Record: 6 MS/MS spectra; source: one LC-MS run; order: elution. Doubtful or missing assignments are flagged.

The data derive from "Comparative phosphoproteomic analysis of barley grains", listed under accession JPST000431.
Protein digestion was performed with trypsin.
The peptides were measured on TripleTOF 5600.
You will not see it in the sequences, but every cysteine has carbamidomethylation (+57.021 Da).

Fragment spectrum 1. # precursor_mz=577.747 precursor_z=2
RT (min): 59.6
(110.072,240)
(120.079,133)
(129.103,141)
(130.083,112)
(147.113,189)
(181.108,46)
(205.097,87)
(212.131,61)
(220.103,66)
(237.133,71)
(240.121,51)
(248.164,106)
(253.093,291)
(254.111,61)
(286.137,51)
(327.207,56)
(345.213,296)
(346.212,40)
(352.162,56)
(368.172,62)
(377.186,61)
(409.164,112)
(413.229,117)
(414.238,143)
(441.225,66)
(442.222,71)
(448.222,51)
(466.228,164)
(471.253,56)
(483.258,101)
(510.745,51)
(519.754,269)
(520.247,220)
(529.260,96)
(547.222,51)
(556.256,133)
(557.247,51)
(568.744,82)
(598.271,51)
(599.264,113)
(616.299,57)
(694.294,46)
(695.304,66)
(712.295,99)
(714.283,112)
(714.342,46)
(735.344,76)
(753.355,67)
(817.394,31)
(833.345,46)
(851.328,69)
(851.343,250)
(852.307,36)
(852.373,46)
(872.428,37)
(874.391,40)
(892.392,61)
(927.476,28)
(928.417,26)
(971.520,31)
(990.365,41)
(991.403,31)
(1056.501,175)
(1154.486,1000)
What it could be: {"FGVHDSS[+79.9663]PTK": "good"}
Observed mass: 1153.479 Da
Peaks accounted for:
(110.072,240) Imm-H
(120.079,133) Imm-F
(129.103,141) y1-H2O
(130.083,112) ?
(147.113,189) y1
(181.108,46) ?
(205.097,87) b2
(212.131,61) ?
(220.103,66) ?
(237.133,71) ?
(240.121,51) ?
(248.164,106) y2
(253.093,291) ?
(254.111,61) ?
(286.137,51) ?
(327.207,56) y3-H2O
(345.213,296) y3
(346.212,40) ?
(352.162,56) internal-VHD
(368.172,62) ?
(377.186,61) y7-H3PO4^2
(409.164,112) ?
(413.229,117) a4
(414.238,143) y4-H3PO4
(441.225,66) b4
(442.222,71) ?
(448.222,51) ?
(466.228,164) ?
(471.253,56) ?
(483.258,101) ?
(510.745,51) ?
(519.754,269) ?
(520.247,220) ?
(529.260,96) ?
(547.222,51) ?
(556.256,133) b5
(557.247,51) ?
(568.744,82) p-H2O^2
(598.271,51) ?
(599.264,113) ?
(616.299,57) y6-H3PO4
(694.294,46) ?
(695.304,66) ?
(712.295,99) b7-H3PO4
(714.283,112) y6
(714.342,46) ?
(735.344,76) ?
(753.355,67) y7-H3PO4
(817.394,31) ?
(833.345,46) ?
(851.328,69) y7
(851.343,250) ?
(852.307,36) ?
(852.373,46) ?
(872.428,37) ?
(874.391,40) ?
(892.392,61) ?
(927.476,28) ?
(928.417,26) ?
(971.520,31) ?
(990.365,41) b9-H2O
(991.403,31) ?
(1056.501,175) ?
(1154.486,1000) p

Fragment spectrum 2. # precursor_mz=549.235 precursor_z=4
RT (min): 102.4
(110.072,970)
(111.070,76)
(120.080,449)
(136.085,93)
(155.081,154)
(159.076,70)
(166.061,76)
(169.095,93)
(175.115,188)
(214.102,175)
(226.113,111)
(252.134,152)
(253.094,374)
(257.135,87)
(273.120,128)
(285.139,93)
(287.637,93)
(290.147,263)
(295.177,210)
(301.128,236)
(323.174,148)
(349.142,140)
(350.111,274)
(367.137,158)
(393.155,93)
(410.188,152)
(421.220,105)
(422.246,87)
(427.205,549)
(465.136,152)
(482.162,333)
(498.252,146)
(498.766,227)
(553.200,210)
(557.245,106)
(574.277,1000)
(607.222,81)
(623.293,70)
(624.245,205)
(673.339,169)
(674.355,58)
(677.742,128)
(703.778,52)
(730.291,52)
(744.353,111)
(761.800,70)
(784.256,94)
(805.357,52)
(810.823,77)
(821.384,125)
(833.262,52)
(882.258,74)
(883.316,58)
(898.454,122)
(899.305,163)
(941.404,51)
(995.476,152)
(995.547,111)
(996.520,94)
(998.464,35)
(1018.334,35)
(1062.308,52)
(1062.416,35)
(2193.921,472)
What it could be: {"DNHDAACDYHPGPAVFHDR": "firm"}
Observed mass: 2192.911 Da
Peaks accounted for:
(110.072,970) Imm-H
(111.070,76) ?
(120.080,449) Imm-F
(136.085,93) ?
(155.081,154) internal-PG
(159.076,70) ?
(166.061,76) ?
(169.095,93) internal-PA
(175.115,188) ?
(214.102,175) y3^2
(226.113,111) ?
(252.134,152) internal-PGP
(253.094,374) internal-HD
(257.135,87) ?
(273.120,128) y2-NH3
(285.139,93) ?
(287.637,93) y4^2
(290.147,263) y2
(295.177,210) ?
(301.128,236) internal-YH
(323.174,148) internal-PGPA
(349.142,140) ?
(350.111,274) b3-NH3
(367.137,158) b3
(393.155,93) ?
(410.188,152) ?
(421.220,105) y7^2
(422.246,87) ?
(427.205,549) y3
(465.136,152) b4-NH3
(482.162,333) b4
(498.252,146) y9^2
(498.766,227) ?
(553.200,210) b5
(557.245,106) y4-NH3
(574.277,1000) y4
(607.222,81) b6-NH3
(623.293,70) ?
(624.245,205) b6
(673.339,169) y5
(674.355,58) ?
(677.742,128) ?
(703.778,52) ?
(730.291,52) ?
(744.353,111) ?
(761.800,70) ?
(784.256,94) b7
(805.357,52) ?
(810.823,77) b15^2
(821.384,125) ?
(833.262,52) ?
(882.258,74) b8-NH3
(883.316,58) ?
(898.454,122) y8
(899.305,163) b8
(941.404,51) ?
(995.476,152) ?
(995.547,111) ?
(996.520,94) ?
(998.464,35) ?
(1018.334,35) ?
(1062.308,52) ?
(1062.416,35) ?
(2193.921,472) p

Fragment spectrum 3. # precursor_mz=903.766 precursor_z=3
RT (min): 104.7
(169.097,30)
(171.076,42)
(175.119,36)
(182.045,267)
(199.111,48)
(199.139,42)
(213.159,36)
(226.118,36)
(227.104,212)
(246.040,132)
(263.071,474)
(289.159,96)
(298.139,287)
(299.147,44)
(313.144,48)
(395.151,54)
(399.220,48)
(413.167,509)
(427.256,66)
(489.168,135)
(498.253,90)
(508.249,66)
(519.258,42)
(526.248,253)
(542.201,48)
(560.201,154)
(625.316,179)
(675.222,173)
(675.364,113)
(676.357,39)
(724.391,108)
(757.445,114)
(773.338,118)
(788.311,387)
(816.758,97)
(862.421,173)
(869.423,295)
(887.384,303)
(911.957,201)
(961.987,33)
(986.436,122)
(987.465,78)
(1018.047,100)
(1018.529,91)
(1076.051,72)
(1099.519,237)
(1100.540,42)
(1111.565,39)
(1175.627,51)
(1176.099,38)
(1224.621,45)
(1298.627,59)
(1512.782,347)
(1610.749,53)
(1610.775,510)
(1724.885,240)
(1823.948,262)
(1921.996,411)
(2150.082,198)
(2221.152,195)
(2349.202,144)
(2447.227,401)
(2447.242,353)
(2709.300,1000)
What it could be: {"DM[+15.9949]PEADIVVLPAGSPVTLDFRT[+79.9663]NR": "good", "DM[+15.9949]PEADIVVLPAGSPVT[+79.9663]LDFRTNR": "speculative"}
These differ only in where the modification sits.
Observed mass: 2708.276 Da
Peaks accounted for, taking the likeliest candidate:
(169.097,30) internal-PA
(171.076,42) ?
(175.119,36) y1
(182.045,267) ?
(199.111,48) ?
(199.139,42) ?
(213.159,36) internal-IV
(226.118,36) internal-PAG
(227.104,212) internal-PE
(246.040,132) ?
(263.071,474) b2
(289.159,96) y2
(298.139,287) internal-PEA
(299.147,44) ?
(313.144,48) ?
(395.151,54) ?
(399.220,48) internal-ADIV
(413.167,509) internal-PEAD
(427.256,66) internal-DIVV
(489.168,135) b4
(498.253,90) ?
(508.249,66) ?
(519.258,42) ?
(526.248,253) internal-PEADI
(542.201,48) b5-H2O
(560.201,154) b5
(625.316,179) internal-PEADIV
(675.222,173) b6
(675.364,113) y5-H3PO4
(676.357,39) ?
(724.391,108) ?
(757.445,114) ?
(773.338,118) y5
(788.311,387) b7
(816.758,97) ?
(862.421,173) y15^2
(869.423,295) ?
(887.384,303) b8
(911.957,201) y16^2
(961.987,33) ?
(986.436,122) b9
(987.465,78) ?
(1018.047,100) y18^2
(1018.529,91) ?
(1076.051,72) ?
(1099.519,237) b10
(1100.540,42) ?
(1111.565,39) b21-H2O^2
(1175.627,51) ?
(1176.099,38) ?
(1224.621,45) ?
(1298.627,59) y10
(1512.782,347) y14-H3PO4
(1610.749,53) ?
(1610.775,510) y14
(1724.885,240) ?
(1823.948,262) ?
(1921.996,411) y17
(2150.082,198) y19
(2221.152,195) y20
(2349.202,144) ?
(2447.227,401) y22
(2447.242,353) ?
(2709.300,1000) p

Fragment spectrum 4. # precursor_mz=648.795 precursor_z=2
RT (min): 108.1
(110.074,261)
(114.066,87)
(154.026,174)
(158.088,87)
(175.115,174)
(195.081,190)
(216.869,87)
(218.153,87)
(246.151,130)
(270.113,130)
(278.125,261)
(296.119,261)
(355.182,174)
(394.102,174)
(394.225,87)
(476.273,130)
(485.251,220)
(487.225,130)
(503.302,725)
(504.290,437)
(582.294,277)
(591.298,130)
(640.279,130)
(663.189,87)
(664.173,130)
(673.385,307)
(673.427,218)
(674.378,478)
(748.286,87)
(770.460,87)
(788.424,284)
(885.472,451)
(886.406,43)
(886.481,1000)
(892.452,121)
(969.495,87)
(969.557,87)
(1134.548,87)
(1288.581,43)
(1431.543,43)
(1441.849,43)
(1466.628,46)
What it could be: {"ETT[+79.9663]PDGISAVAR": "tentative", "ET[+79.9663]TPDGISAVAR": "speculative"}
These differ only in where the modification sits.
Observed mass: 1295.575 Da
Peaks accounted for, taking the likeliest candidate:
(110.074,261) ?
(114.066,87) ?
(154.026,174) ?
(158.088,87) ?
(175.115,174) ?
(195.081,190) ?
(216.869,87) ?
(218.153,87) ?
(246.151,130) y2
(270.113,130) ?
(278.125,261) ?
(296.119,261) ?
(355.182,174) ?
(394.102,174) b3-H2O
(394.225,87) ?
(476.273,130) ?
(485.251,220) ?
(487.225,130) ?
(503.302,725) y5
(504.290,437) ?
(582.294,277) ?
(591.298,130) ?
(640.279,130) p-NH3^2
(663.189,87) ?
(664.173,130) ?
(673.385,307) ?
(673.427,218) ?
(674.378,478) ?
(748.286,87) ?
(770.460,87) ?
(788.424,284) y8
(885.472,451) y9
(886.406,43) ?
(886.481,1000) ?
(892.452,121) ?
(969.495,87) ?
(969.557,87) ?
(1134.548,87) ?
(1288.581,43) ?
(1431.543,43) ?
(1441.849,43) ?
(1466.628,46) ?

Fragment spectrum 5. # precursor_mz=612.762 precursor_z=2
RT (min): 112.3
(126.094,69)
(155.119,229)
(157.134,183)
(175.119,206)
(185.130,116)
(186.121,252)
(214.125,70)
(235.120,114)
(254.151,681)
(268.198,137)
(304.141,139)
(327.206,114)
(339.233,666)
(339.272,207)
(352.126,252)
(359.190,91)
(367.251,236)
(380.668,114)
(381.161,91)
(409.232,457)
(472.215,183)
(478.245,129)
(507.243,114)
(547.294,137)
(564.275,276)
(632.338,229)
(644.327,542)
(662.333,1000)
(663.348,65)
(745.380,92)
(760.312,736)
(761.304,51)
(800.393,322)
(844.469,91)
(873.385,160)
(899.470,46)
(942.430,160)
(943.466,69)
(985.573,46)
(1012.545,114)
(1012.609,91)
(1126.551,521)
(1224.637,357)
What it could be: {"ALS[+79.9663]LPSS[+79.9663]PHR": "good"}
Observed mass: 1223.509 Da
Peaks accounted for:
(126.094,69) ?
(155.119,229) ?
(157.134,183) a2
(175.119,206) y1
(185.130,116) b2
(186.121,252) ?
(214.125,70) ?
(235.120,114) internal-PH
(254.151,681) b3-H3PO4
(268.198,137) ?
(304.141,139) ?
(327.206,114) ?
(339.233,666) ?
(339.272,207) ?
(352.126,252) b3
(359.190,91) ?
(367.251,236) ?
(380.668,114) y6^2
(381.161,91) ?
(409.232,457) y3
(472.215,183) ?
(478.245,129) y4-H3PO4
(507.243,114) ?
(547.294,137) ?
(564.275,276) ?
(632.338,229) ?
(644.327,542) ?
(662.333,1000) y6-H3PO4
(663.348,65) ?
(745.380,92) ?
(760.312,736) y6
(761.304,51) ?
(800.393,322) ?
(844.469,91) ?
(873.385,160) y7
(899.470,46) ?
(942.430,160) y8-H3PO4
(943.466,69) ?
(985.573,46) ?
(1012.545,114) ?
(1012.609,91) ?
(1126.551,521) ?
(1224.637,357) ?

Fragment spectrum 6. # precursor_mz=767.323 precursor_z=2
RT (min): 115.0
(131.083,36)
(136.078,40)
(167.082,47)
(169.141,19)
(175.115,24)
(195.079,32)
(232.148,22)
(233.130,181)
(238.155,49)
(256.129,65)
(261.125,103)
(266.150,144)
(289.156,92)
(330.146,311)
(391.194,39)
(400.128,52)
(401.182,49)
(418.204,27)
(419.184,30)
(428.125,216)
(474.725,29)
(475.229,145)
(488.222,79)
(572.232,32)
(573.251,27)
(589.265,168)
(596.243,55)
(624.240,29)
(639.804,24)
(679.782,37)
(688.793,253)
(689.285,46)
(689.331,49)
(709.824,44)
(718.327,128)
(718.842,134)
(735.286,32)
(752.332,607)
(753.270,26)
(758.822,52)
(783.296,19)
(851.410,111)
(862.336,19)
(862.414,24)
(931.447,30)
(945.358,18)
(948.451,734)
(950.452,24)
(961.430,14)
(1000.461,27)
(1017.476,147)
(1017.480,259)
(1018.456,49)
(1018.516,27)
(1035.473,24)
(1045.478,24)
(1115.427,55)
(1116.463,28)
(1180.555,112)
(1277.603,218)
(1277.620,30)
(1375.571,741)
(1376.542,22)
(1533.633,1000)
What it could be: {"SAPYS[+79.9663]PVYNGEGGR": "firm"}
Observed mass: 1532.631 Da
Peaks accounted for:
(131.083,36) a2
(136.078,40) Imm-Y
(167.082,47) ?
(169.141,19) ?
(175.115,24) ?
(195.079,32) ?
(232.148,22) ?
(233.130,181) internal-PY-CO
(238.155,49) ?
(256.129,65) b3
(261.125,103) internal-PY
(266.150,144) ?
(289.156,92) y3
(330.146,311) ?
(391.194,39) ?
(400.128,52) ?
(401.182,49) b4-H2O
(418.204,27) y4
(419.184,30) ?
(428.125,216) internal-PYS[+79.9663]
(474.725,29) y9^2
(475.229,145) y5
(488.222,79) b5-H3PO4
(572.232,32) y6-NH3
(573.251,27) ?
(589.265,168) y6
(596.243,55) ?
(624.240,29) internal-PYS[+79.9663]PV
(639.804,24) ?
(679.782,37) y12-NH3^2
(688.793,253) ?
(689.285,46) ?
(689.331,49) ?
(709.824,44) ?
(718.327,128) p-H3PO4^2
(718.842,134) ?
(735.286,32) ?
(752.332,607) y7
(753.270,26) ?
(758.822,52) p-NH3^2
(783.296,19) ?
(851.410,111) y8
(862.336,19) ?
(862.414,24) ?
(931.447,30) ?
(945.358,18) b8
(948.451,734) y9
(950.452,24) ?
(961.430,14) b9-H3PO4
(1000.461,27) ?
(1017.476,147) y10-H3PO4
(1017.480,259) ?
(1018.456,49) b10-H3PO4
(1018.516,27) ?
(1035.473,24) ?
(1045.478,24) ?
(1115.427,55) ?
(1116.463,28) ?
(1180.555,112) y11-H3PO4
(1277.603,218) y12-H3PO4
(1277.620,30) ?
(1375.571,741) y12
(1376.542,22) ?
(1533.633,1000) p